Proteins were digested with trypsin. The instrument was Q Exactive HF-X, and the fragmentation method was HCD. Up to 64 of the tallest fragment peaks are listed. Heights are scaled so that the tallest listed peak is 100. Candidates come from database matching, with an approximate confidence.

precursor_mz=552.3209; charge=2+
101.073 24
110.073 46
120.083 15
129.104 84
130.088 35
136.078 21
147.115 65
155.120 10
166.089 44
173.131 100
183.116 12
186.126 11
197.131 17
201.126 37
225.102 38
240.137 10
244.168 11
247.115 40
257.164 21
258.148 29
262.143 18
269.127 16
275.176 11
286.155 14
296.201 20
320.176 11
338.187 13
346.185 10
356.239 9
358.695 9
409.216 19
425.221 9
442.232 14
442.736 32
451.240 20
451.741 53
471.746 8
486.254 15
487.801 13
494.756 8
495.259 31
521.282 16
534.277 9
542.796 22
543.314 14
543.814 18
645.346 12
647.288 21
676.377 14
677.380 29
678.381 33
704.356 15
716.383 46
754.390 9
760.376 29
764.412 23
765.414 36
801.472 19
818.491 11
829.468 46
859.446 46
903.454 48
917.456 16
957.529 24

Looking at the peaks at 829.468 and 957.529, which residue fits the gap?
The gap amounts to 128.061; the matching residue is glutamine (Q) at residue mass 128.059.

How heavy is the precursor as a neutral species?
From (m/z − 1.00728) × 2 we get 1102.627 Da.

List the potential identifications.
{"ERPVYALQK": "99%"}

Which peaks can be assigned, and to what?
101.07 is imm. Q | 129.10 is y_1-H2O | 130.09 is y_1-NH3 | 136.08 is imm. Y | 147.12 is y_1 | 257.16 is y_2-H2O | 258.15 is y_2-NH3 | 269.13 is b_2-NH3 | 275.18 is y_2 | 286.16 is b_2 | 358.70 is b_6^2 | 487.80 is y_8^2 | 543.31 is p-H2O^2 | 543.81 is p-NH3^2 | 645.35 is b_5 | 716.38 is b_6 | 801.47 is a_7 | 818.49 is y_7 | 829.47 is b_7 | 957.53 is b_8
Looks chimeric with: LSHSPAVFDK, 2+, precursor 550.80. Ions: 201.13 is b_2 | 262.14 is y_2 | 338.19 is b_3 | 409.22 is y_3 | 425.22 is b_4 | 676.38 is y_6